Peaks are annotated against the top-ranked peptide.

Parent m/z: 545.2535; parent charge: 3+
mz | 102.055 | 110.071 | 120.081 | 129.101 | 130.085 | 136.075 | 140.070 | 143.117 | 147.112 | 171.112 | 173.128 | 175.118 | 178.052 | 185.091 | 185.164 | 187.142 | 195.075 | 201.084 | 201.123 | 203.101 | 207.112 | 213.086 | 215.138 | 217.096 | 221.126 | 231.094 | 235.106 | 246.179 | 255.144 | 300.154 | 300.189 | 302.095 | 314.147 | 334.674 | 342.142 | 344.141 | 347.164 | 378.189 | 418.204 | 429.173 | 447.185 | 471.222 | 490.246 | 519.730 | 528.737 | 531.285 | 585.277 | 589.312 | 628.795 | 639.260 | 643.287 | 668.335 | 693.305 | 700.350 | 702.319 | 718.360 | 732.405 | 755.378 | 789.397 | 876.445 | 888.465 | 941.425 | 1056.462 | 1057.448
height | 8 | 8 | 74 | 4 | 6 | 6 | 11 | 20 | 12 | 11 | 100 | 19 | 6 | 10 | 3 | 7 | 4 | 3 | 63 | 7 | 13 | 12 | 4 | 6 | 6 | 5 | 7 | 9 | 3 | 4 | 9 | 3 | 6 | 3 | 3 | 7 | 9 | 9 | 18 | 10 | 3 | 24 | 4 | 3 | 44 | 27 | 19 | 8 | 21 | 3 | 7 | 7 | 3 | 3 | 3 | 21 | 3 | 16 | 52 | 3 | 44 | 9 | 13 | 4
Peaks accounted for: 102.055 = a1 | 110.071 = imm. H | 120.081 = imm. F | 175.118 = y1 | 203.101 = a2 | 207.112 = int. FS-CO | 213.086 = b2-H2O | 217.096 = int. FS-H2O | 231.094 = b2 | 235.106 = int. FS | 302.095 = int. DGE | 334.674 = y6++ | 347.164 = y3 | 378.189 = y7++ | 418.204 = y4 | 447.185 = b4-H2O | 471.222 = y9++ | 519.730 = y10-H2O++ | 528.737 = y10++ | 531.285 = y5 | 585.277 = y11++ | 628.795 = y12++ | 668.335 = y6 | 693.305 = b6 | 702.319 = y13++ | 755.378 = y7 | 941.425 = y9 | 1056.462 = y10
Best hit: ETFSIDGESHLAGDR - near certain
Modified residues: none | Error: +0.4 ppm | Intensity explained: 45% | Bonds covered: 11 of 14 | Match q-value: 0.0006 | Protein: Major vault protein alpha (mvpA, P34118) | Observed mass: 1632.739 Da | Residues the ladder does not order: E1-T2, G7-E8, G13-D14
Apparently also in the isolation window: SLVAEVDEVK [z=2] - 147.112 = y1 | 201.123 = b2 | 246.179 = y2 | 300.189 = b3 | 490.246 = y4 | 589.312 = y5 | 718.360 = y6 | 789.397 = y7 | 888.465 = y8

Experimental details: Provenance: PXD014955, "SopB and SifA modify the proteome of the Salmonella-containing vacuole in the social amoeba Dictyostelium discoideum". The study's record names Dictyostelium discoideum and Salmonella enterica subsp. enterica serovar Typhimurium str. 14028S. Sample conditions: fraction: gel slice 1. Enzymatic digestion was performed using trypsin. The spectra come from Q Exactive, and fragmentation was by HCD.